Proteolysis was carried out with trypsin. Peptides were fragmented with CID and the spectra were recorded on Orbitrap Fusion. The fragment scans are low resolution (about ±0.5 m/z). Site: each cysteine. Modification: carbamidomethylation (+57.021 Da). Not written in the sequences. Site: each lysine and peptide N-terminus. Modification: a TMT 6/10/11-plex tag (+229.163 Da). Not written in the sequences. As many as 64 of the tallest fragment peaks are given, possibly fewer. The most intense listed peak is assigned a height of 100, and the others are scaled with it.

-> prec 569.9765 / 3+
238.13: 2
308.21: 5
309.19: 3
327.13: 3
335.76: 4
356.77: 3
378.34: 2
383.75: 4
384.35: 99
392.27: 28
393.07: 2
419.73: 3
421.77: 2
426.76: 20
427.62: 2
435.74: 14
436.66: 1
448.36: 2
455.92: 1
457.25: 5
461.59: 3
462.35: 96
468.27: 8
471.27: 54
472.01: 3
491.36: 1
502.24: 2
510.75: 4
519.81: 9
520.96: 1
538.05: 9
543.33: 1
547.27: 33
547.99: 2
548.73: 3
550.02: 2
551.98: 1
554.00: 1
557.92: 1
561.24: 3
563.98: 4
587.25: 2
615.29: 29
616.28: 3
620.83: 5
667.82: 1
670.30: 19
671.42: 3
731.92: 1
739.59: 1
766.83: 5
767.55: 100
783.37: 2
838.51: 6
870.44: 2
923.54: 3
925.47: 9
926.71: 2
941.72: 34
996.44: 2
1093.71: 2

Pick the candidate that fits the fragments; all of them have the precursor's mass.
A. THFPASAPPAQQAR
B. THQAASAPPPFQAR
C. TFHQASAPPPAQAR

Answer A: THFPASAPPAQQAR. For the b and y ions, the match counts are 25 for A, 8 for B and 8 for C.

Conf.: 99%
Ions assigned: b13++ or y7 767.55; y7++ 384.35; b7-H2O++ 462.35; b7++ 471.27; b7 941.72; y11++ 547.27; b3 615.29; b5++ 392.27; b6-H2O++ 426.76; y6 670.30; b6++ 435.74; y9 925.47; b8++ 519.81; b2 468.27; y8 838.51; b3++ 308.21; y12++ 620.83; y6++ 335.76; b7-H2O 923.54; b3 M+1 616.28; b4++ 356.77; y8++ 419.73; y6 M+1 671.42; b5 783.37; b6 870.44